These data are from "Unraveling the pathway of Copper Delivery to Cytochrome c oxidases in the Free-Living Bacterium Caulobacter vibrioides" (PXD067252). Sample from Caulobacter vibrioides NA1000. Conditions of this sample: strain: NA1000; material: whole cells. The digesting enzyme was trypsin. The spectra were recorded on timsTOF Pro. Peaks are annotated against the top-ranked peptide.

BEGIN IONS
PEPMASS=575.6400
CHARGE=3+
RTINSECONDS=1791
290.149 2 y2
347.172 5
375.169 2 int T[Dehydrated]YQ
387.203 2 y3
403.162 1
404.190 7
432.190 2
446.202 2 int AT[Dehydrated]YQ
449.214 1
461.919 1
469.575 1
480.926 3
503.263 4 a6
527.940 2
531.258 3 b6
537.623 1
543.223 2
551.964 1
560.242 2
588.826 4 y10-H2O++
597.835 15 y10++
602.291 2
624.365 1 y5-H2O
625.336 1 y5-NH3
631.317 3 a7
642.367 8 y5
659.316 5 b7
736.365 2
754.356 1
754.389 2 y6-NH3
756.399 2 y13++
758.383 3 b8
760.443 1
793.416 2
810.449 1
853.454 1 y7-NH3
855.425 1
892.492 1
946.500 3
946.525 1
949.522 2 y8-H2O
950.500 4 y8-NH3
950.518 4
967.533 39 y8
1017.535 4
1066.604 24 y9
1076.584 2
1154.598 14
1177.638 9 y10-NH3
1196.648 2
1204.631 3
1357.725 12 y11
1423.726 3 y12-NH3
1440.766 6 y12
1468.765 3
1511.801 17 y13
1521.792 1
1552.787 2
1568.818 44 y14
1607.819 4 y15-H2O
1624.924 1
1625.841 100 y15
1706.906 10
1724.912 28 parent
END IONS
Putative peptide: VGGAT[Dehydrated]YQVPVEVRPDR
Probability: 90%
Modifications: dehydration on T5
Bond coverage: 11 of 15
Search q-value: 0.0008
Order taken from the database: P9-E11, V12-R13, D15-R16